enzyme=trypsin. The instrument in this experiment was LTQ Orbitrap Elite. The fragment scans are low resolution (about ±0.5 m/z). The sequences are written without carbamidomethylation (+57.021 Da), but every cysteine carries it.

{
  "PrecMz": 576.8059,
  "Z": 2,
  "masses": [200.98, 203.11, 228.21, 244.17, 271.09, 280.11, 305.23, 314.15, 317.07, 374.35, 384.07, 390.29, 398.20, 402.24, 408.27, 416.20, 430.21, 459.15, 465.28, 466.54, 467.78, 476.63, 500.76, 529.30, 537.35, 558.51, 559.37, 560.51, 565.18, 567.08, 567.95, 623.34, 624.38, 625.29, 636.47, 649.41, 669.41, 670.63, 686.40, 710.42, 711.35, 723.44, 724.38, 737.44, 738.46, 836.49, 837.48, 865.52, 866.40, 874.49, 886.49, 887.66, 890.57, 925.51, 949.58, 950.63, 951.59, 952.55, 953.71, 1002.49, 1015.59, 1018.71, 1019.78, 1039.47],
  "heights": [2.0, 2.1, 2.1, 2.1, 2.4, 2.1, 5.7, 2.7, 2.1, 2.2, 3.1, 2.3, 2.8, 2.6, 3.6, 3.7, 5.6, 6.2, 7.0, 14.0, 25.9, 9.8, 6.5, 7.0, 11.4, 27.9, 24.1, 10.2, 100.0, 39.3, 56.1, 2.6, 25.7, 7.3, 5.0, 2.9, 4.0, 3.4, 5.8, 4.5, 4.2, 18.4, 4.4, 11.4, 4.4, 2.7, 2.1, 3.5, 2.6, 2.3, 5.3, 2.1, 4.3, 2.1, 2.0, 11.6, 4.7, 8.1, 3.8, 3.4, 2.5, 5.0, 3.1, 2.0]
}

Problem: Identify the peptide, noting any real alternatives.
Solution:
* LSSQISAGEEK[Label:2H(4)] | confident

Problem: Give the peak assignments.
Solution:
- b4-H2O+, 398.20
- b4+, 416.20
- y9-H2O++, 467.78
- y9++, 476.63
- b5+, 529.30
- y5+, 537.35
- prec-H2O++, 567.95
- y6+, 624.38
- y6+ iso1, 625.29
- b7-H2O+, 669.41
- y7+, 737.44
- y7+ iso1, 738.46
- y8+, 865.52
- y9+, 952.55
- y9+ iso1, 953.71
- b10+, 1002.49
- y10+, 1039.47

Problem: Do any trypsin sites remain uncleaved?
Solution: No missed cleavages.